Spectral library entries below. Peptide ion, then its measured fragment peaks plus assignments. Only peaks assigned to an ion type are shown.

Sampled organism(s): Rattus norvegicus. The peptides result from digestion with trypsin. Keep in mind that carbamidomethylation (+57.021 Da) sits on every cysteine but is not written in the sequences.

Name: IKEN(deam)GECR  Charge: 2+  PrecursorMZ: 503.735
112.087	6	imm(R-17)
133.043	6	imm(C(cam))
158.093	7	y1-17
175.119	15	y1
242.187	7	b2
318.123	15	y2-17
335.150	37	y2
371.230	7	b3
438.681	7	y7-17(2+)
447.193	29	y7(2+)
521.214	75	y4
619.212	5	y5-17
636.241	50	y5
747.274	13	y6-18
765.283	100	y6
893.377	15	y7
How sure: almost certain